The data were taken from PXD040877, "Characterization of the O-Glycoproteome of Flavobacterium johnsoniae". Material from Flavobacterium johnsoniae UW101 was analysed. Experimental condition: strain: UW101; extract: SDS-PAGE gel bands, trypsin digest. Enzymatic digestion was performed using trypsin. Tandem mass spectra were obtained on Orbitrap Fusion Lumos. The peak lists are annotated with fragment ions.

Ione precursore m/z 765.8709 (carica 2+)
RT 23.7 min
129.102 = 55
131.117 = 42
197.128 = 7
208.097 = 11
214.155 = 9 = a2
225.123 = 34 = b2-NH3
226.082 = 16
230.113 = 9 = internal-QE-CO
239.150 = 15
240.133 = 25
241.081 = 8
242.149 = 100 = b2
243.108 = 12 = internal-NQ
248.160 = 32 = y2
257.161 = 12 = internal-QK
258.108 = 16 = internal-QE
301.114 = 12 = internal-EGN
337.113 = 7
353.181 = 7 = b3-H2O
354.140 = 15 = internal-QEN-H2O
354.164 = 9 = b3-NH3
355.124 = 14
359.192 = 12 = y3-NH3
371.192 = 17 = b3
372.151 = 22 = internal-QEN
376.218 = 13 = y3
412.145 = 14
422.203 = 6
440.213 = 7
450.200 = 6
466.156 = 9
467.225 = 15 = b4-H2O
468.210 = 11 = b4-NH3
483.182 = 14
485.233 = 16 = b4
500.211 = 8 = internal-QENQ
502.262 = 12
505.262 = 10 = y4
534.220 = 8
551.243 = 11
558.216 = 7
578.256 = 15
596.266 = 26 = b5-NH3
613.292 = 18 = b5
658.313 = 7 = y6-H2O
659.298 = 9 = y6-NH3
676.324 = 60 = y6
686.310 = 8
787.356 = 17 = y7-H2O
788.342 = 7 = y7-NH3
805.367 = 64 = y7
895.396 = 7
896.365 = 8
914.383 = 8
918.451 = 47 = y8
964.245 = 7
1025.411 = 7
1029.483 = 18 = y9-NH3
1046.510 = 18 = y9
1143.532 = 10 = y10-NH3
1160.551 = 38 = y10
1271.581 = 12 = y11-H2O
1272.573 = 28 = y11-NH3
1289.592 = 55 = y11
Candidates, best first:
  LQENQIEGNEQKT, 99%
PTMs: none; Formula: C62H103N19O26; Matched intensity: 70%; Source protein: Translocation and assembly module TamB C-terminal domain-containing protein (Fjoh_1899, A5FIP0); Location: 1687-1699; Residues whose order the peaks leave open: L1-Q2, G8-N9, K12-T13